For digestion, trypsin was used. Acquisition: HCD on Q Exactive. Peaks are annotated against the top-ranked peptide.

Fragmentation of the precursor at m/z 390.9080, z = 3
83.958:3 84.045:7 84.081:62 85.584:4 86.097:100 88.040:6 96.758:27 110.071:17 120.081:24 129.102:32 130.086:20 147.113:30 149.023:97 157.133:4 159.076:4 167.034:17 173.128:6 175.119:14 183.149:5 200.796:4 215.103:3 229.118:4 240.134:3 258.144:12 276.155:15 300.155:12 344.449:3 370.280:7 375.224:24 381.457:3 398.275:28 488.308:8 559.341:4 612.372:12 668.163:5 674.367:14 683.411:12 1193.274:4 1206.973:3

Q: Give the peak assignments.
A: 147.113 [y_1]; 276.155 [y_2]; 375.224 [y_3]; 488.308 [y_4]; 559.341 [y_5]; 674.367 [y_6]; 398.275 [b_4]; 612.372 [b_6]; 683.411 [b_7]; 129.102 [y_1-H2O]; 130.086 [y_1-NH3]; 258.144 [y_2-H2O]; 370.280 [a_4]; 215.103 [int VD]; 229.118 [int VE]; 300.155 [int DAL]; 84.045 [immonium E-H2O]; 84.081 [immonium K-NH3]; 86.097 [immonium L/I]; 88.040 [immonium D]

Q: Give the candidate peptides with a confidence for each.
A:
1. KLGVVDALVEK (0.99)

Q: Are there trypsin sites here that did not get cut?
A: 1; cleavage was missed after K1.